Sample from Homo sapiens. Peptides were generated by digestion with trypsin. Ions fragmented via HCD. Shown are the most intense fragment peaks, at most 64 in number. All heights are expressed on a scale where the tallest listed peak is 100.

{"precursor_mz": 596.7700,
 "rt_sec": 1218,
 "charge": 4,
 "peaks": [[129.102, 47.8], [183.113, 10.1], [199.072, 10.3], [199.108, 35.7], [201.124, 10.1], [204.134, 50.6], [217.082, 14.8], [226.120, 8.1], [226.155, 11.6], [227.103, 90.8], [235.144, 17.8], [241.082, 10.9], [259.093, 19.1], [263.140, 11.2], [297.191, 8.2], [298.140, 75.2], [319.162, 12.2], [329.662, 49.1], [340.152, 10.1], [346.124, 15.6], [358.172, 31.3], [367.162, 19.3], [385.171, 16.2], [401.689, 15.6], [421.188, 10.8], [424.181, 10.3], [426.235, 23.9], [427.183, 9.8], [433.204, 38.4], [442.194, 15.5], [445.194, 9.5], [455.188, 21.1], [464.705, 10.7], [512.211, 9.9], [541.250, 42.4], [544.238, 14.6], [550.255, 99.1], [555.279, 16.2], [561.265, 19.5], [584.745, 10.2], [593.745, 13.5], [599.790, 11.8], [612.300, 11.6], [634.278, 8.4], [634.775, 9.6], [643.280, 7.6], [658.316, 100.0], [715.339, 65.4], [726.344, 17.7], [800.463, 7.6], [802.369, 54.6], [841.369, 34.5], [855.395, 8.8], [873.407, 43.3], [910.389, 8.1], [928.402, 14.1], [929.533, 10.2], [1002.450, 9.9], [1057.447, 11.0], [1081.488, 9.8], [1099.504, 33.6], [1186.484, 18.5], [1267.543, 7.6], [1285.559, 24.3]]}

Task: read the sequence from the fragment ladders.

The precursor, m/z 596.7700 with charge state 4+, has neutral mass 2383.051 Da.

y series from the C-terminal end, starting value H2O + H+ (19.018):
y2 204.134: +185.116 = a gap that may be G + K (this step gives no order)
y3 319.162: +115.028 = D
y4 433.204: +114.042 = N
y5 561.265: +128.061 = Q
y6 658.316: +97.051 = P
y7 715.339: +57.023 = G
y8 802.369: +87.030 = S
y9 873.407: +71.038 = A
y10 1002.450: +129.043 = E
y11 1099.504: +97.054 = P
End of the y ladder to MH+: 1284.55 = a gap, left open

b series, reading in from the N-terminus, initial value a proton (1.007):
b2 226.155: +225.148 = a gap that may be K + P (this step gives no order)
b3 297.191: +71.036 = A
b4 426.235: +129.044 = E
b5 555.279: +129.044 = E
b6 612.300: +57.021 = G
b7 726.344: +114.044 = N
b8 841.369: +115.025 = D
b9 928.402: +87.033 = S
b10 1057.447: +129.045 = E
b11 1186.484: +129.037 = E
b12 1285.559: +99.075 = V

These steps get as far as <gap 225.148>AEEGNDSEEVPEASGPQND<gap 185.116>, leaving the gaps open.

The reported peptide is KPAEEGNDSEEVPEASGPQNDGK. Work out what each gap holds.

Gap 225.148 -> KP (225.148)
Gap 185.116 -> GK (185.116)
Whole peptide: calculated 2383.041 Da, measured 2383.051.

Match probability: 99%
What each peak is: 129.102 (y1-H2O) | 199.072 (internal SE-H2O) | 199.108 (internal PE-CO) | 204.134 (y2) | 217.082 (internal SE) | 226.120 (internal PQ) | 226.155 (b2) | 227.103 (internal PE) | 241.082 (internal EE-H2O) | 259.093 (internal EE) | 297.191 (b3) | 298.140 (b6-NH3++) | 319.162 (y3) | 329.662 (y6++) | 346.124 (internal SEE) | 358.172 (y7++) | 385.171 (internal PEAS) | 401.689 (y8++) | 421.188 (b8++) | 426.235 (b4) | 427.183 (internal PAEE) | 433.204 (y4) | 442.194 (internal PEASG) | 445.194 (internal SEEV) | 455.188 (internal PQND) | 464.705 (b9++) | 512.211 (internal PQNDG) | 541.250 (y11-H2O++) | 544.238 (y5-NH3) | 550.255 (y11++) | 555.279 (b5) | 561.265 (y5) | 584.745 (b11-H2O++) | 593.745 (b11++) | 599.790 (y12++) | 612.300 (b6) | 634.278 (b12-H2O++) | 634.775 (b12-NH3++) | 643.280 (b12++) | 658.316 (y6) | 715.339 (y7) | 726.344 (b7) | 802.369 (y8) | 841.369 (b8) | 855.395 (y9-H2O) | 873.407 (y9) | 910.389 (b9-H2O) | 928.402 (b9) | 1002.450 (y10) | 1057.447 (b10) | 1081.488 (y11-H2O) | 1099.504 (y11) | 1186.484 (b11) | 1267.543 (b12-H2O) | 1285.559 (b12)